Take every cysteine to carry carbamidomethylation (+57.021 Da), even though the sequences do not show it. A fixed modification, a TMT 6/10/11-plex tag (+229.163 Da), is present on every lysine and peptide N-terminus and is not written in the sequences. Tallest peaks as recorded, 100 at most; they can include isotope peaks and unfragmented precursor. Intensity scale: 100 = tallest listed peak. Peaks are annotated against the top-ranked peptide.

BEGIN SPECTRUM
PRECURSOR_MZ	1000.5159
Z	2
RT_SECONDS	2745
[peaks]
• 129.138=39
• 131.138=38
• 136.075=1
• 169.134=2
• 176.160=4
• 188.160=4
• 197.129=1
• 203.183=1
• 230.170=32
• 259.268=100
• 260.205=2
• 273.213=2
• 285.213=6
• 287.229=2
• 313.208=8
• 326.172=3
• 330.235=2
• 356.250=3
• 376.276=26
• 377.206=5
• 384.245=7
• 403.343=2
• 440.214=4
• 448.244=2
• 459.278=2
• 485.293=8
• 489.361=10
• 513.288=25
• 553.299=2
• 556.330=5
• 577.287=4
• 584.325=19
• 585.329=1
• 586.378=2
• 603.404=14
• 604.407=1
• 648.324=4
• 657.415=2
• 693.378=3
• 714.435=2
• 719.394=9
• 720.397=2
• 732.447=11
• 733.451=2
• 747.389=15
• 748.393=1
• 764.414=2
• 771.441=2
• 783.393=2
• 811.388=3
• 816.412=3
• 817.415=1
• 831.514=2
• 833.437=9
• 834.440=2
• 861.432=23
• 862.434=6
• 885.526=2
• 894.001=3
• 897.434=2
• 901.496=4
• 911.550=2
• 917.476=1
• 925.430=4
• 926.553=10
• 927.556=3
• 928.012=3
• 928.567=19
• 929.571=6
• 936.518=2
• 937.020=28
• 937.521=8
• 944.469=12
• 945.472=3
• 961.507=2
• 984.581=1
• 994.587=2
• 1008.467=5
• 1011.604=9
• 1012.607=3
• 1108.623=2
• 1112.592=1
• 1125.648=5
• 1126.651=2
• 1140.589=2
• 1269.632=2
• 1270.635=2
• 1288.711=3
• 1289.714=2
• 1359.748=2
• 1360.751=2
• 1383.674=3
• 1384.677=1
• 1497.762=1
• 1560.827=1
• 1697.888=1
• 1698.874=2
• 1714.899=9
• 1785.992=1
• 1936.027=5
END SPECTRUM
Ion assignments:
129.138	reporter ion
131.138	reporter ion
230.170	whole tag
376.276	y1
513.288	b3-CH4SO
861.432	b6-CH4SO
928.567	y6
584.325	b4-CH4SO
747.389	b5-CH4SO
603.404	y3
732.447	y4
489.361	y2
1011.604	y7-CH4SO
384.245	b2-CH4SO
929.571	y6 M+1
862.434	b6-CH4SO M+1
1125.648	y8-CH4SO
1008.467	b7-CH4SO
377.206	b1
648.324	b4
577.287	b3
925.430	b6
1012.607	y7-CH4SO M+1
1288.711	y9-CH4SO
811.388	b5
911.550	y6-NH3
714.435	y4-H2O
831.514	y5
1360.751	y10-CH4SO M+1
1126.651	y8-CH4SO M+1
1289.714	y9-CH4SO M+1
783.393	a5
1359.748	y10-CH4SO
586.378	y3-NH3
897.434	a6
733.451	y4 M+1
448.244	b2
136.075	immonium Y
748.393	b5-CH4SO M+1
585.329	b4-CH4SO M+1
604.407	y3 M+1
Likeliest peptide: M(ox)AEAYNM(ox)PVENIK - 99%
Intensity explained: 54%
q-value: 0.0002
Protein match: Trigger factor (tig, P80698)
Residues: 386-398
Order not fixed by the main ion series: none

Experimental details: organism=Bacillus subtilis PY79. Digestion protease: trypsin. For these measurements the instrument was Orbitrap Fusion.